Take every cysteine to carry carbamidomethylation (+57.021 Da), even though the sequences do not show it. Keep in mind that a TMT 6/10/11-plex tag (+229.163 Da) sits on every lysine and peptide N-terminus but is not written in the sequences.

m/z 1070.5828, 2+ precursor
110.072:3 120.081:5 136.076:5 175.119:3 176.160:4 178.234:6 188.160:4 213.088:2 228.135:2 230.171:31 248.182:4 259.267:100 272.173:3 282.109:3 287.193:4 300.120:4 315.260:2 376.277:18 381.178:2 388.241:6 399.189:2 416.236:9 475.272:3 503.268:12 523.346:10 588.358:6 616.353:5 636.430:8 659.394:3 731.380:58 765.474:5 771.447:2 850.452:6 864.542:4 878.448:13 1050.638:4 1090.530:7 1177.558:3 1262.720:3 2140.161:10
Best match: GESLDFPDSVVELFK
Estimated confidence: secure
Could also be: none
PTMs: only the fixed ones | Molecular formula: C93[13C]8H156N18[15N]2O30 | Precursor error: +0.2 ppm | Matched intensity: 63% | Bonds covered: 13 of 14
What each peak is: 120.081: imm F; 213.088: internal-PD; 230.171: whole tag; 282.109: internal-PDS-H2O; 287.193: b(1); 300.120: internal-PDS; 376.277: y(1); 388.241: a(2); 399.189: internal-PDSV; 416.236: b(2); 475.272: a(3); 503.268: b(3); 523.346: y(2); 588.358: a(4); 616.353: b(4); 636.430: y(3); 731.380: b(5); 765.474: y(4); 850.452: a(6); 864.542: y(5); 878.448: b(6); 1050.638: y(7); 1090.530: b(8); 1177.558: b(9); 1262.720: y(9); 2140.161: precursor

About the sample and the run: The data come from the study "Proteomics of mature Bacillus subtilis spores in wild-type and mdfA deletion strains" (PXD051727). The sample under study is from Bacillus subtilis PY79. Proteins were cut into peptides with trypsin. The data come from Orbitrap Fusion.